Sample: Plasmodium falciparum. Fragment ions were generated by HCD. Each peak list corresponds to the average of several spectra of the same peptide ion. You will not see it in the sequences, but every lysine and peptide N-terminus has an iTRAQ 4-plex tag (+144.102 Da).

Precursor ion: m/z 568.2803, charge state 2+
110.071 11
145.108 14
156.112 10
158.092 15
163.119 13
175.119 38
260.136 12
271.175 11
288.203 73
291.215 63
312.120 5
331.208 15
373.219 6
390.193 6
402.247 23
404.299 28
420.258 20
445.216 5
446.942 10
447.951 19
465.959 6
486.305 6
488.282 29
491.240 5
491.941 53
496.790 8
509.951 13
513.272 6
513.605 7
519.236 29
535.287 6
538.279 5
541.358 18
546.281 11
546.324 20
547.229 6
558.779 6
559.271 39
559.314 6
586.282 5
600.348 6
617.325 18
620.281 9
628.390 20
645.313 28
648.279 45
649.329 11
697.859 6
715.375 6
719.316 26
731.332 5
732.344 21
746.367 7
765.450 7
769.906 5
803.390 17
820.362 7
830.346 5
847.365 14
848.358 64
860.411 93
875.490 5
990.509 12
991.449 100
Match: MGGEEAEIR
Confidence in the match: confident, 99%
Modified residues: only the fixed ones
Formula: C43[13C]3H78N13[15N]O17S
Explained intensity: 45%
Order not fixed by the main ion series: none
Peak identities: {"145.108": "cleaved tag", "158.092": "y1-NH3", "175.119": "y1", "271.175": "y2-NH3", "288.203": "y2", "390.193": "b3", "488.282": "y4", "491.240": "a4", "519.236": "b4", "559.271": "parent-H2O^2+", "617.325": "y5", "620.281": "a5", "648.279": "b5", "719.316": "b6", "746.367": "y6", "803.390": "y7", "820.362": "a7", "830.346": "b7-H2O", "848.358": "b7", "860.411": "y8"}